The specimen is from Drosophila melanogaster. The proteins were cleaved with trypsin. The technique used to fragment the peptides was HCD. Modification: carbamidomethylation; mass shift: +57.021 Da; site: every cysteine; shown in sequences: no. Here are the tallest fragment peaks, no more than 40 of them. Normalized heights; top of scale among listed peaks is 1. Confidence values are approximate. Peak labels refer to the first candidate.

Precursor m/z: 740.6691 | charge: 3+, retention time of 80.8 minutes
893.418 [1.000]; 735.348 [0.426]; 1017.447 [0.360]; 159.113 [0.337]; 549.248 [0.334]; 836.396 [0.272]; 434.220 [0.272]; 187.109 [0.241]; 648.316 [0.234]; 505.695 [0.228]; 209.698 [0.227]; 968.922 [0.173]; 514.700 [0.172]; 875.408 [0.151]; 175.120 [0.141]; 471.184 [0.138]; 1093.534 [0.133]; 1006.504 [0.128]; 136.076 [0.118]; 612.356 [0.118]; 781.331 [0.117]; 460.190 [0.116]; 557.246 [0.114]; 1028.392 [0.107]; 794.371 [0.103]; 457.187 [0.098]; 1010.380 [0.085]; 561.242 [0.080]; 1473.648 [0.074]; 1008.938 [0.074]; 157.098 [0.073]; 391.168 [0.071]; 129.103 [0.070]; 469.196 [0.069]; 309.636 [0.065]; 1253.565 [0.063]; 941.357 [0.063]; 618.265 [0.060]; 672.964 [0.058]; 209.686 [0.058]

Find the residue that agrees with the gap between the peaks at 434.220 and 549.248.
It works out to 115.028, which fits aspartate (D) (residue mass 115.027).

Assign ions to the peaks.
175.120: y1+ +R, 434.220: y3+ +CV, 549.248: y4+ +D, 648.316: y5+ +V, 735.348: y6+ +S, 836.396: y7+ +T, 893.418: y8+ +G, 1006.504: y9+ +L, 1093.534: y10+ +S, 1253.565: y11+ +C, 1473.648: y13+ +GY, 968.922: y17++, 1017.447: y18++ +P, 187.109: b2+ +VS, 875.408: y8-H2O+, 1008.938: y18-NH3++, 159.113: a2+, 561.242: internal PPDNH, 618.265: internal PPDNHG, 136.076: Y immonium

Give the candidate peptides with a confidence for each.
VSPPDNHGYCSLGTSVDCVR (99%)

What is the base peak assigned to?
The peak at m/z 893.418 belongs to y8+, i.e. the last 8 residues (GTSVDCVR), charge 1+.

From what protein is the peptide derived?
GM14349p (anon-WO0153538.36, Q9VAC1), residues 162 to 181.